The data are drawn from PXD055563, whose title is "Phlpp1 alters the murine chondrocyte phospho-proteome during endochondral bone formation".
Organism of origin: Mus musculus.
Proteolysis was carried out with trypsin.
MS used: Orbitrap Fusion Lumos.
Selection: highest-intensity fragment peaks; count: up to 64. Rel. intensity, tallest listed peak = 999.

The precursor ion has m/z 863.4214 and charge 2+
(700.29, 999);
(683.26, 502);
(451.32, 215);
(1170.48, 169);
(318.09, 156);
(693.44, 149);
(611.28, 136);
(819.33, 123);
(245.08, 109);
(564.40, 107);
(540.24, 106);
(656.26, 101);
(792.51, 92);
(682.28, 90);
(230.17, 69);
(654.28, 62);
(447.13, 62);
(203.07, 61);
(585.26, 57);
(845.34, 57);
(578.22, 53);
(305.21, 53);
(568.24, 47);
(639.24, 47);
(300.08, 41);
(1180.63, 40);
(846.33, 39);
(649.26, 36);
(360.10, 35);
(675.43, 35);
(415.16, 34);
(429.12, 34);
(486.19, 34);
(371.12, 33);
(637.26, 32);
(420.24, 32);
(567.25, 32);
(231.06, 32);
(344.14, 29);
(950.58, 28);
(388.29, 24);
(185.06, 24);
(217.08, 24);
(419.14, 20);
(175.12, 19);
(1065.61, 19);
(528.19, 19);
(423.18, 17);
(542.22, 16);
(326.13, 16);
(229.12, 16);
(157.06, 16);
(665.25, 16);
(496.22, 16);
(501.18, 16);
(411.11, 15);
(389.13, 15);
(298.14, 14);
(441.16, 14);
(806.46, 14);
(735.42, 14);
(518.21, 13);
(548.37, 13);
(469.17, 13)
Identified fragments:
451.32: y1
564.40: y2
693.44: y3
792.51: y4
950.58: y6
1065.61: y7
1180.63: y8
203.07: b2
318.09: b3
447.13: b4
675.43: y3-H2O
185.06: b2-H2O
300.08: b3-H2O
429.12: b4-H2O
528.19: b5-H2O
419.14: a4
326.13: int(DEV-H2O)
344.14: int(DEV)
360.10: int(DDE)
389.13: int(DDSA)
305.21: intact tag
Rank 1: SDDEVDDSAVELK[TMTpro]
Match probability: 0.99
Modifications: a TMTpro tag on K13
Molecular formula: C65[13C]7H117N15[15N]2O31
Monoisotopic mass: 1724.8277 Da
Source protein: Collagen alpha-3(VI) chain (Col6a3, E9PWQ3)
Location: 1345-1357
Species: Mus musculus
Neutral mass: 1724.828 Da
Order taken from the database: S1-D2, S8-A9